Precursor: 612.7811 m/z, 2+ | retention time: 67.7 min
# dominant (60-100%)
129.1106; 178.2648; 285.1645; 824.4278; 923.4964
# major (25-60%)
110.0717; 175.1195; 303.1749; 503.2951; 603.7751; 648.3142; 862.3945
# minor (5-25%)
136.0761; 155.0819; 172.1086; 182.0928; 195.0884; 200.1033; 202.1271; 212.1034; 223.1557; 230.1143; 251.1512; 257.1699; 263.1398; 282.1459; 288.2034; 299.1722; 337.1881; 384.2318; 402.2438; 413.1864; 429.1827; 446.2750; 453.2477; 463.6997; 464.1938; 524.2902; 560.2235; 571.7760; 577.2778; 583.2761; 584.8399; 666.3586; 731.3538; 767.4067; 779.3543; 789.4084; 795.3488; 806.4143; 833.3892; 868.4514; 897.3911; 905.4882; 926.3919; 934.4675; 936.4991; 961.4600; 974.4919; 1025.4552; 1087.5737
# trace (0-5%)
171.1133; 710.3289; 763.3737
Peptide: QAVMM[Oxidation]AIC[Carbamidomethyl]ER
Match probability: 0.85
Alternatives: QAVM[Oxidation]MAIC[Carbamidomethyl]ER 0.15
The fragments leave the site open.
Modified residues: oxidation on M5 and carbamidomethylation on C8
Molecular formula: C48H85N15O16S3
Organism: Rhizobium etli
Interpreted peaks (top candidate):
172.1086,a2
175.1195,y1
182.0928,b2-H2O
200.1033,b2
282.1459,b3-NH3
299.1722,b3
413.1864,b4-NH3
463.6997,y7(2+)
464.1938,y3
560.2235,b5-NH3
577.2778,y4
603.7751,parent-H2O(2+)
648.3142,y5
731.3538,y6-CH4SO
795.3488,y6
862.3945,y7-CH4SO
926.3919,y7
961.4600,y8-CH4SO
1025.4552,y8

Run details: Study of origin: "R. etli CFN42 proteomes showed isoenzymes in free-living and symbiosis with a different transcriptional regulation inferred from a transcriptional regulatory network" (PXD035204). Sample origin: Rhizobium etli CFN 42. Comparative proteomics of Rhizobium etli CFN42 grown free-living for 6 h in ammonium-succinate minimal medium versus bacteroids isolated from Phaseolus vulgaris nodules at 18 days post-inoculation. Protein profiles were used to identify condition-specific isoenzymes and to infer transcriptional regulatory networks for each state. Recorded for this sample: strain: CFN42; material: free-living cells; setting: free-living culture; time: 6 h growth; medium: minimal medium with ammonium chloride and succinate. Enzyme used for proteolysis: trypsin. Acquisition details: instrument LTQ, fragmentation HCD.